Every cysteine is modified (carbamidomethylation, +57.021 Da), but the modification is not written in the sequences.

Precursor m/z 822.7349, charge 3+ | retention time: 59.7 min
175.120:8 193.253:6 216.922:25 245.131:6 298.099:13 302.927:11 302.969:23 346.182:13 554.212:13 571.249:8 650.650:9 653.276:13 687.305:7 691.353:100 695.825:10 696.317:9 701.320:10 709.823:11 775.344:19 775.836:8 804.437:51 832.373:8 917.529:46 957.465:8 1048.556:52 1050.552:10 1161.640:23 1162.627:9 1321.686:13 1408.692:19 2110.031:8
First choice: HCQQKYNVSCIMILPQYQR [99%]
Modifications: only the fixed ones | Calculated mass: 2465.1766 Da | Mass error: +2.5 ppm | Share of listed intensity explained: 70% | Bonds covered: 10 of 18 | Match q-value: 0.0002 | Source protein: Histone acetyltransferase KAT6A (KAT6A, Q92794) | Neutral mass: 2465.183 Da | Stretches of unproven order: H1-C2, K5-V8, P15-Q18
Identified fragments:
- 175.120: y1
- 245.131: internal IM
- 298.099: b2
- 346.182: y5(2+)
- 554.212: b4
- 653.276: b10(2+)
- 691.353: y5
- 709.823: b11(2+)
- 775.344: b12(2+)
- 804.437: y6
- 917.529: y7
- 1048.556: y8
- 1161.640: y9
- 1321.686: y10
- 1408.692: y11

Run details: Organism(s): Homo sapiens. Affinity purification–mass spectrometry to identify interaction partners of the histone acetyltransferase KAT6A. FLAG-HA-tagged wild-type KAT6A, a winged helix WH1 KQ-AA DNA-binding mutant and a FLAG-HA-GFP control were stably expressed in HEK293 cells and immunoprecipitated, in biological triplicates. Digestion was done with trypsin. Mass spectrometer: Q Exactive HF. Fragmentation method: HCD.